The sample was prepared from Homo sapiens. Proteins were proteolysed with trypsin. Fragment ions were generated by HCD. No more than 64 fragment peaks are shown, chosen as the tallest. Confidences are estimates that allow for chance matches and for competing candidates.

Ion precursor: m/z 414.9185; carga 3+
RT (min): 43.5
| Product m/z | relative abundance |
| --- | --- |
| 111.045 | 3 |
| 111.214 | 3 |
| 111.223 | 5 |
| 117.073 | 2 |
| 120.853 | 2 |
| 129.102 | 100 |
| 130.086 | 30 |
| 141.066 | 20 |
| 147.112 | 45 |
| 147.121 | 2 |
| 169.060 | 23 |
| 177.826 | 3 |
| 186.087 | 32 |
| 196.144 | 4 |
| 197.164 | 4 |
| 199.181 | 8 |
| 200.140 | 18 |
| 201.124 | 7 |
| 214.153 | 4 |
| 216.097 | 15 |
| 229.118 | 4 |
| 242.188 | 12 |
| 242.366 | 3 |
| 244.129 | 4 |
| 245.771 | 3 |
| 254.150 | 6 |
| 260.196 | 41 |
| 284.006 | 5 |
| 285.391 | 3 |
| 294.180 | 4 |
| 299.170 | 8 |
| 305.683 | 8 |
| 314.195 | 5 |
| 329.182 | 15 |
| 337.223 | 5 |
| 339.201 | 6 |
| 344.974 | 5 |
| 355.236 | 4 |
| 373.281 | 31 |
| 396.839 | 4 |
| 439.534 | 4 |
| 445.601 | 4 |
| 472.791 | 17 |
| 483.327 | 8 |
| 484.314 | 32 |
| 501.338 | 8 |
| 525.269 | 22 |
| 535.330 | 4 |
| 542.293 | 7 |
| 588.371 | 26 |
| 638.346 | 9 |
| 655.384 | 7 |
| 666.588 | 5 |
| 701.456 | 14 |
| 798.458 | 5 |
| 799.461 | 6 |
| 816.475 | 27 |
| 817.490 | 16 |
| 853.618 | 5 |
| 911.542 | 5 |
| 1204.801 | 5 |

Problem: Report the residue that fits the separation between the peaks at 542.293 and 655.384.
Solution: Taking the difference yields 113.091, in agreement with leucine or isoleucine (L/I), residue mass 113.084.

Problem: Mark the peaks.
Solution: 147.112 (y1 +K), 260.196 (y2 +L), 373.281 (y3 +I), 501.338 (y4 +Q), 588.371 (y5 +S), 701.456 (y6 +L), 816.475 (y7 +D), 472.791 (y8²⁺ +K), 186.087 (b2 +AN), 299.170 (b3 +I), 542.293 (b5 +KD), 655.384 (b6 +L), 129.102 (y1-H2O), 130.086 (y1-NH3), 242.188 (y2-H2O), 483.327 (y4-H2O), 484.314 (y4-NH3), 799.461 (y7-NH3), 169.060 (b2-NH3), 525.269 (b5-NH3), 638.346 (b6-NH3), 201.124 (int(LS)), 216.097 (int(SQ)), 229.118 (int(DL)), 244.129 (int(KD)), 329.182 (int(LSQ)), 355.236 (int(QIL))

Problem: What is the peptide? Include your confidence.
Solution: ANIKDLSQILK, probability 99%

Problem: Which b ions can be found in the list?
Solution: b2, b3, b5 and b6.

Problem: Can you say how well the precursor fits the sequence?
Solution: Theoretical m/z = 414.9187, thus error = -0.5 ppm.